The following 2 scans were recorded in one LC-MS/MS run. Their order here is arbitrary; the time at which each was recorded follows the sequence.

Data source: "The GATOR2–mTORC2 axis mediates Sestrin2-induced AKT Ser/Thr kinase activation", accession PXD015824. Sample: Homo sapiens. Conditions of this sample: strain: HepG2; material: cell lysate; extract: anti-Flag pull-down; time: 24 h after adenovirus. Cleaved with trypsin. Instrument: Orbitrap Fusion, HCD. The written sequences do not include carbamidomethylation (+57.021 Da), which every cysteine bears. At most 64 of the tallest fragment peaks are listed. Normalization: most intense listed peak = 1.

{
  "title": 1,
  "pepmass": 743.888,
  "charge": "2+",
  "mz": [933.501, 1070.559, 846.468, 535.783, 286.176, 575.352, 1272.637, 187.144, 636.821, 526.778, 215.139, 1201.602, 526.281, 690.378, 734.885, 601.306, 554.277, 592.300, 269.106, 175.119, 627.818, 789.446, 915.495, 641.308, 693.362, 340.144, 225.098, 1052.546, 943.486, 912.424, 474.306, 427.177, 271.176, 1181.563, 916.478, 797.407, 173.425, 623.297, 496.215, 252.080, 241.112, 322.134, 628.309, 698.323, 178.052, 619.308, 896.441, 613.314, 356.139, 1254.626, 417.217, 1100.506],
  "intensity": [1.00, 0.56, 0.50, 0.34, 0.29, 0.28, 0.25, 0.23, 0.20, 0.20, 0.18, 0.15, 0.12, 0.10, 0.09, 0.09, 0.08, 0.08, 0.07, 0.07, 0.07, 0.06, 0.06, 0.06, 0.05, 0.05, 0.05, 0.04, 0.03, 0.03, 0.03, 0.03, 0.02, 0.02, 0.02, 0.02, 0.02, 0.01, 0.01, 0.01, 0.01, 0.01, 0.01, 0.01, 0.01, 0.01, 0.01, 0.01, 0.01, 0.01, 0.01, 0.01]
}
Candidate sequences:
- TIAMHSGVDTSVLR | 0.99
Peak assignments: 175.119 = y1; 474.306 = y4; 575.352 = y5; 690.378 = y6; 789.446 = y7; 846.468 = y8; 933.501 = y9; 1070.559 = y10; 535.783 = y10++; 1201.602 = y11; 601.306 = y11++; 1272.637 = y12; 636.821 = y12++; 693.362 = y13++; 215.139 = b2; 286.176 = b3; 417.217 = b4; 554.277 = b5; 641.308 = b6; 698.323 = b7; 912.424 = b9; 1100.506 = b11; 271.176 = y2-NH3; 915.495 = y9-H2O; 916.478 = y9-NH3; 1052.546 = y10-H2O; 526.778 = y10-H2O++; 592.300 = y11-H2O++; 1254.626 = y12-H2O; 627.818 = y12-H2O++; 628.309 = y12-NH3++; 623.297 = b6-H2O; 1181.563 = b12-H2O; 187.144 = a2; 526.281 = a5; 613.314 = a6; 734.885 = p-H2O++; 225.098 = int. HS; 241.112 = int. MH-CO; 269.106 = int. MH; 340.144 = int. AMH; 356.139 = int. MHS; 427.177 = int. AMHS
Elution time: 61.4 minutes

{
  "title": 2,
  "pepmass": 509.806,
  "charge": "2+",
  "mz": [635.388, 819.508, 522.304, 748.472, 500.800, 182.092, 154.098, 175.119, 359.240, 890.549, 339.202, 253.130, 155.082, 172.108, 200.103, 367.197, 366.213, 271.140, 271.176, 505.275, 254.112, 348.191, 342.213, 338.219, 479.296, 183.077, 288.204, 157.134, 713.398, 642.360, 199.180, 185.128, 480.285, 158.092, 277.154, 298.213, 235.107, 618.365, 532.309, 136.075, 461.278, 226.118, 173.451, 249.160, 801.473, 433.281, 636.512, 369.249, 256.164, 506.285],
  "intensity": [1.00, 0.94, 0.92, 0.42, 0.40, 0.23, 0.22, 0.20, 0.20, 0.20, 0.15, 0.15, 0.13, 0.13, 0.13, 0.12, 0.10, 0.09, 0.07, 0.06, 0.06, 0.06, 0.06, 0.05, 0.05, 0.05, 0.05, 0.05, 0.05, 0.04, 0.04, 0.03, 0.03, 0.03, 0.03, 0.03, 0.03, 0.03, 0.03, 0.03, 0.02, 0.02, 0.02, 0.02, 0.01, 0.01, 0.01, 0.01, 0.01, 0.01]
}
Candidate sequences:
- QAALLYALR | 0.99
Peak assignments: 175.119 = y1; 288.204 = y2; 359.240 = y3; 522.304 = y4; 635.388 = y5; 748.472 = y6; 819.508 = y7; 890.549 = y8; 200.103 = b2; 271.140 = b3; 158.092 = y1-NH3; 271.176 = y2-NH3; 342.213 = y3-NH3; 505.275 = y4-NH3; 618.365 = y5-NH3; 182.092 = b2-H2O; 183.077 = b2-NH3; 253.130 = b3-H2O; 254.112 = b3-NH3; 366.213 = b4-H2O; 367.197 = b4-NH3; 479.296 = b5-H2O; 480.285 = b5-NH3; 642.360 = b6-H2O; 713.398 = b7-H2O; 172.108 = a2; 500.800 = p-H2O++; 157.134 = int. AL-CO; 185.128 = int. AL; 235.107 = int. YA; 249.160 = int. LY-CO; 256.164 = int. AAL; 277.154 = int. LY; 298.213 = int. ALL; 348.191 = int. LYA; 369.249 = int. AALL; 461.278 = int. ALLY; 136.075 = imm(Y)
Elution time: 86.0 minutes